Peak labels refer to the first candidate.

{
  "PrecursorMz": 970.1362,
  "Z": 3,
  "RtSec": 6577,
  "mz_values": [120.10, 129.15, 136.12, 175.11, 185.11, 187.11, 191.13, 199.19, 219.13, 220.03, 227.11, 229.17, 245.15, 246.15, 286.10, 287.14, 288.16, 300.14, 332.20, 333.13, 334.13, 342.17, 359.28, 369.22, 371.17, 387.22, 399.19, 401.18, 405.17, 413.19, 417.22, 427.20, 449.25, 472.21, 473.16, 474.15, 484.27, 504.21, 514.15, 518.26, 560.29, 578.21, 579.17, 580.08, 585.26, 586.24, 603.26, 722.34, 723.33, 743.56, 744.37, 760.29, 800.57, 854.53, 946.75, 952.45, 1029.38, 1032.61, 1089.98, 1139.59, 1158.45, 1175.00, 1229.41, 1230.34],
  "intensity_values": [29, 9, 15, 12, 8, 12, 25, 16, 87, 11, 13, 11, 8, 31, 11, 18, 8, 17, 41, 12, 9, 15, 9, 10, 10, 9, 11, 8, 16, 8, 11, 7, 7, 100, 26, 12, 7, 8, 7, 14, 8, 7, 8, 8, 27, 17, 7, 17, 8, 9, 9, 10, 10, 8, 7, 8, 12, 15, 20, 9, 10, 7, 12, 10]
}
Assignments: {"y(1) +R": 175.11, "y(2) +A": 246.15, "y(4) +PE": 472.21, "y(5) +L": 585.26, "y(6) +H": 722.34, "y(8) +C(+57.02)F": 1029.38, "y(9) +E": 1158.45, "y(10) +A": 1229.41, "y(14) 2+": 800.57, "y(16) 2+ +EY": 946.75, "y(18) 2+ +GD": 1032.61, "y(19) 2+ +N(+0.98)": 1089.98, "y(20) 2+ +V": 1139.59, "y(20) 3+": 760.29, "y(21) 2+ +A": 1175.00, "b(2) +FA": 219.13, "b(3) +I": 332.20, "b(5) +ID": 560.29, "b(4)-H2O": 427.20, "a(2)": 191.13, "a(4)": 417.22, "a(6)": 603.26, "immonium F": 120.10, "immonium Y": 136.12, "y(4) isotope": 473.16, "y(6) isotope": 723.33, "y(10) isotope": 1230.34}
Interpretation: FAIIDAVN(+0.98)GDEYLSGLAEC(+57.02)FHLPEAR
Reliability: high
Close rivals: -
Modifications: deamidation on N8 and carbamidomethylation on C19
Chemical formula: C130H194N32O42S
Theoretical neutral mass: 2907.3749 Da
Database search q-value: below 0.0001
Neutral mass: 2907.387 Da

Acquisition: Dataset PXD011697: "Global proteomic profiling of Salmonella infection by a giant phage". Sample: Salmonella phage SPN3US. Conditions of this sample: material: cells; medium: M9CA medium with glucose. Cleaved with trypsin. Spectra were acquired on Orbitrap Fusion Lumos. Fragment masses are of low resolution, good to about 0.5 m/z.